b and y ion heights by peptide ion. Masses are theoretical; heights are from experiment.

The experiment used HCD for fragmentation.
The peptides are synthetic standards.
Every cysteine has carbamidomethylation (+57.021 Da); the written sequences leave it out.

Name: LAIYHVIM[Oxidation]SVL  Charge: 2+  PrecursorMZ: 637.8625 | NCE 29
132.102 = 53 <y1>
185.128 = 61 <b2>
231.170 = 17 <y2>
298.213 = 11 <b3>
405.747 = 11 <b7^2+>
479.265 = 92 <b8^2+>
522.781 = 67 <b9^2+>
598.335 = 22 <b5>
697.403 = 56 <b6>
810.487 = 58 <b7>
957.523 = 55 <b8>
1044.555 = 100 <b9>
1143.623 = 17 <b10>

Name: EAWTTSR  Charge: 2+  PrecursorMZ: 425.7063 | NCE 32
175.119 = 23 <y1>
201.087 = 6 <b2>
262.151 = 16 <y2>
325.666 = 2 <y5^2+>
363.199 = 49 <y3>
464.246 = 100 <y4>
650.326 = 46 <y5>
721.363 = 5 <y6>

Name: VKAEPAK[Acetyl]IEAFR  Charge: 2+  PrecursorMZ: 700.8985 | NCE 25
175.119 = 3 <y1>
228.171 = 25 <b2>
299.208 = 8 <b3>
322.187 = 2 <y2>
393.224 = 5 <y3>
428.250 = 30 <b4>
487.277 = 11 <y8^2+>
522.267 = 5 <y4>
551.798 = 2 <y9^2+>
587.317 = 1 <y10^2+>
635.351 = 6 <y5>
651.364 = 32 <y11^2+>
766.446 = 3 <b7>
805.457 = 4 <y6>
876.494 = 3 <y7>
879.530 = 2 <b8>
973.547 = 100 <y8>
1008.572 = 3 <b9>
1079.609 = 2 <b10>
1102.589 = 22 <y9>
1173.626 = 69 <y10>
1226.678 = 1 <b11>